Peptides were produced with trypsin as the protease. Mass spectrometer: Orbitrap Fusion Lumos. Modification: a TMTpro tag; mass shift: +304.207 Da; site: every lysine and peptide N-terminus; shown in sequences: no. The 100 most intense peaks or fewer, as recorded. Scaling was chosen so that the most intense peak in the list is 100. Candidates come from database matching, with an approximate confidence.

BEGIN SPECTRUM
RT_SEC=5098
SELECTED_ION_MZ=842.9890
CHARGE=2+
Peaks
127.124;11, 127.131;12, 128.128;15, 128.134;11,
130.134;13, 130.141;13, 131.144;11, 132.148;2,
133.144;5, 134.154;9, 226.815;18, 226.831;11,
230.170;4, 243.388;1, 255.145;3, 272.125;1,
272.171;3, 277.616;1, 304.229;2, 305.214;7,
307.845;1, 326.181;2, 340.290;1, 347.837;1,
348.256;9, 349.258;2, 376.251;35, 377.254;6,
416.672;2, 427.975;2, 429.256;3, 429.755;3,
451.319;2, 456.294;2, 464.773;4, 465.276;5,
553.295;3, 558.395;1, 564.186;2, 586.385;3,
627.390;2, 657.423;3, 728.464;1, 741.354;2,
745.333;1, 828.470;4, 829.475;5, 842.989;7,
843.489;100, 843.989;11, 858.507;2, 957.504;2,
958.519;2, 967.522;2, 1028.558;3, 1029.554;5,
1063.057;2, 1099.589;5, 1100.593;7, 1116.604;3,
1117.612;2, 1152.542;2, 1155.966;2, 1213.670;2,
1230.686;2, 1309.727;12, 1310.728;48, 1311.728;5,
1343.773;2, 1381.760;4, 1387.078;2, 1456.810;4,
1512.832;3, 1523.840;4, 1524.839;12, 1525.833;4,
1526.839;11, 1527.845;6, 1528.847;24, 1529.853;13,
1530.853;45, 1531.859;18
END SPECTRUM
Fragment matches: 376.251 b1, 128.128 reporter, 130.134 reporter, 130.141 reporter, 127.131 reporter, 1309.727 y13, 127.124 reporter, 131.144 reporter, 128.134 reporter, 348.256 a1, 134.154 reporter, 842.989 p^2, 305.214 tag ion, 377.254 b1 13C, 1099.589 y11, 133.144 reporter, 828.470 y8, 272.171 y2, 1028.558 y10, 586.385 b3, 255.145 y2-NH3, 553.295 internal-PLAAEA, 1116.604 b9, 657.423 b4, 456.294 y4, 132.148 reporter, 1117.612 b9 13C, 957.504 y9, 349.258 a1 13C, 326.181 y3-NH3, 558.395 a3, 272.125 internal-AAE, 728.464 b5
Top candidate: APLAAEAMGIIAPR - 0.99
Modifications: only the fixed ones
Error: -1.9 ppm
Cleavages seen: 8 of 13
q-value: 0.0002
Neutral mass: 1683.963 Da
Order not fixed by the main ion series: P2-L3, A7-G9, I11-A12, P13-R14